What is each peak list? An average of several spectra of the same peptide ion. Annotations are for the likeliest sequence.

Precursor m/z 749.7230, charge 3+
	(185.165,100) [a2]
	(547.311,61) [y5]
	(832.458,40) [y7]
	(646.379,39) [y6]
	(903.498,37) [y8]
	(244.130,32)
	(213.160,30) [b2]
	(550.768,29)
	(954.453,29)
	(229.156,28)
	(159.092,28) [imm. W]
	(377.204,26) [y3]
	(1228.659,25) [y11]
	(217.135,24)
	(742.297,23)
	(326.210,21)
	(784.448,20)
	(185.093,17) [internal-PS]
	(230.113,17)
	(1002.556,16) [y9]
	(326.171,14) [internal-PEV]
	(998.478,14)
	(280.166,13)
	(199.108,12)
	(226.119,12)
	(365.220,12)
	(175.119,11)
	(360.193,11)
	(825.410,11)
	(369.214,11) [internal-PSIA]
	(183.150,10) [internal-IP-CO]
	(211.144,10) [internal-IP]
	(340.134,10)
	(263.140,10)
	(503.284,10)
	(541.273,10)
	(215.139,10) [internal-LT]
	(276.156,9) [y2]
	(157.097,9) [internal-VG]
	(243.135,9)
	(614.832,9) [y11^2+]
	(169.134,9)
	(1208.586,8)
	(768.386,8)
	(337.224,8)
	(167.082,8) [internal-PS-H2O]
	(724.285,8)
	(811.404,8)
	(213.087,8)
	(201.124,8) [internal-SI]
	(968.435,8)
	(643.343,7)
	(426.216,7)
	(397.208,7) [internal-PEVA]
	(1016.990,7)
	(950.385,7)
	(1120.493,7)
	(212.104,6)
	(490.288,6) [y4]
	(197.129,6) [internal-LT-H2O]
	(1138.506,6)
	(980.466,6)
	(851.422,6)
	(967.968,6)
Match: VIPSIAY[Nitro]TEPEVAWVGLTEK (0.99)
Chemical formula: C103H159N23O33
Calculated mass: 2246.1471 Da
Backbone bonds with an ion: 10 of 19
Protein's organism: Escherichia coli
Order taken from the database: V1-I2, P3-E9, P10-E11, E19-K20

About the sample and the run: The sample derives from Escherichia coli. Ions fragmented via HCD.